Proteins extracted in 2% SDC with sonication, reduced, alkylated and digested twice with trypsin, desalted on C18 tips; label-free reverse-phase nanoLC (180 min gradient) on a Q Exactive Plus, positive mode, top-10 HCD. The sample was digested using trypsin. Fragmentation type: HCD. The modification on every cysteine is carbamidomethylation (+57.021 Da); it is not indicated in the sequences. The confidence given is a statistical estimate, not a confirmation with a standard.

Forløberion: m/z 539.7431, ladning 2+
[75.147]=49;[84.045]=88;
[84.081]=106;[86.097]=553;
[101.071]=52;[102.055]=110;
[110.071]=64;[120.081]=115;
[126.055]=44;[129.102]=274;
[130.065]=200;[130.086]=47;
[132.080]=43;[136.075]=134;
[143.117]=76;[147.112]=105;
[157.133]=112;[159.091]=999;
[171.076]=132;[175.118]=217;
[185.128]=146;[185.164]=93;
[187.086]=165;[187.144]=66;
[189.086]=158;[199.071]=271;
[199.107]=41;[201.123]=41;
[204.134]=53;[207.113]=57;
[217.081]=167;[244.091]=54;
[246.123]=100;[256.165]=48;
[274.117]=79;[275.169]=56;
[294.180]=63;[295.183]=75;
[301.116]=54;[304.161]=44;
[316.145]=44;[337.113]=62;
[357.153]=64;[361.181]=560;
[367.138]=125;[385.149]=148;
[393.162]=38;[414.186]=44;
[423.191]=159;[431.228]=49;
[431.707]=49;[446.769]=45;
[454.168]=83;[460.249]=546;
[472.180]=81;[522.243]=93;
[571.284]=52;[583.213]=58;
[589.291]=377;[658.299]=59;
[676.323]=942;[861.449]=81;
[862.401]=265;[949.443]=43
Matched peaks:
y1: 175.118
y2: 304.161
y3: 361.181
y4: 460.249
y5: 589.291
y6: 676.323
y7: 862.401
y7++: 431.707
b2: 217.081
y5-H2O: 571.284
y7-NH3++: 423.191
b2-H2O: 199.071
b3-H2O: 385.149
b4-H2O: 472.180
a1: 102.055
a2: 189.086
int(SW-CO): 246.123
int(SW): 274.117
Imm-E-H2O: 84.045
Imm-W: 159.091
Possible sequences:
1. ESWSQ[Deamidated]VGER [99%]
Modified residues: deamidation on Q5
Formula: C45H67N13O18
Monoisotopic mass: 1077.4727 Da
Mass error: -1.0 ppm
Bond coverage: 7 of 8
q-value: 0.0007